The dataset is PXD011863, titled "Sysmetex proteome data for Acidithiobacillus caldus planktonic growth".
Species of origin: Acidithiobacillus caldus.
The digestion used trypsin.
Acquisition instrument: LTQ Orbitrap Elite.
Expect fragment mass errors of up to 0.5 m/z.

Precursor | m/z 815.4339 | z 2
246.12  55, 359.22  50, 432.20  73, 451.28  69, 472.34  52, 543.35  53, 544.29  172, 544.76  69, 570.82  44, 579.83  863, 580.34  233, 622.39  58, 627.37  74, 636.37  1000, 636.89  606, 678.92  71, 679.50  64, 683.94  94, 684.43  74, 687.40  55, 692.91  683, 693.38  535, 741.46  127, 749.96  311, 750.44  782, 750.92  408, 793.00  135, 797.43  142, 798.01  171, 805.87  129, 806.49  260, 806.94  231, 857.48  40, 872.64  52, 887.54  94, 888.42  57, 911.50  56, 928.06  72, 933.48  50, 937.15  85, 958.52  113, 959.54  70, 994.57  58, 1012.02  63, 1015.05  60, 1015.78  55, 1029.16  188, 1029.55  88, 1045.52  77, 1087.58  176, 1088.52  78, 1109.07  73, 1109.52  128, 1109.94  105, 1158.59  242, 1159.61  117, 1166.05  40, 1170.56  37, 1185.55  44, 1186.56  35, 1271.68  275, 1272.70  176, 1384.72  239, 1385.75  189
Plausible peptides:
1. RGFAPSAAEAEALLNL | almost certain, 99%
Mods: none | Calculated monoisotopic mass: 1628.8522 Da | Share of listed intensity explained: 51% | Bond coverage: 10 of 15 | Source protein: Cytokinin riboside 5'-monophosphate phosphoribohydrolase (BAE27_13235, A0A1E7YWZ1) | Protein positions: 224-239 | Protein's organism: Acidithiobacillus caldus
Fragment assignments: 636.37 [b_13²⁺]; 579.83 [b_12²⁺]; 692.91 [b_14²⁺]; 749.96 [b_15²⁺]; 1271.68 [b_13]; 806.49 [precursor-H2O²⁺]; 1158.59 [b_12]; 1384.72 [b_14]; 1385.75 [b_14+i]; 1087.58 [b_11]; 1272.70 [b_13+i]; 544.29 [b_11²⁺]; 741.46 [b_8-NH3]; 1159.61 [b_12+i]; 958.52 [b_10]; 887.54 [b_9]; 1088.52 [b_11+i]; 432.20 [b_4]; 959.54 [b_10+i]; 888.42 [b_9+i]; 687.40 [b_7]; 246.12 [y_2]; 543.35 [y_5]; 472.34 [y_4]; 872.64 [y_8]; 359.22 [y_3]